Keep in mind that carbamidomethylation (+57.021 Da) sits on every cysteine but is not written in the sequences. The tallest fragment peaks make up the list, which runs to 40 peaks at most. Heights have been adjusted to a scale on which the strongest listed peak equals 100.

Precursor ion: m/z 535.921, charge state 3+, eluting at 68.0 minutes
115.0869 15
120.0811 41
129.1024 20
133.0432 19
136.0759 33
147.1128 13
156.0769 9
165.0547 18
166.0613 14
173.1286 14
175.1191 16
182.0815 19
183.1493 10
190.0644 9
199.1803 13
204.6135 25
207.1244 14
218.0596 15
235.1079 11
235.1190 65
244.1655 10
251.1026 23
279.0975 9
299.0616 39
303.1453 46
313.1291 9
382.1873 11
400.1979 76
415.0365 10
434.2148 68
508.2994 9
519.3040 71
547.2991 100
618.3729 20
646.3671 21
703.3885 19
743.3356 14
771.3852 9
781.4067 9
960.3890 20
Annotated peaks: 547.2991 b4; 400.1979 y3; 519.3040 a4; 434.2148 b3; 235.1190 int. PH; 303.1453 y2; 120.0811 imm. F; 136.0759 imm. Y; 646.3671 b5; 960.3890 y8; 618.3729 a5; 133.0432 imm. C(cam); 703.3885 b6; 218.0596 int. GC; 743.3356 y6; 207.1244 int. PH-CO; 382.1873 y3-H2O; 190.0644 int. GC-CO
Possible sequences:
1. RYNIVGCEDVPHF [secure, 99%]
Mods: only the fixed ones
Share of listed intensity explained: 67%
Specificity: one end was not made by the enzyme

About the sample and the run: Protease for the digest: trypsin. The experiment used Q Exactive as its mass spectrometer.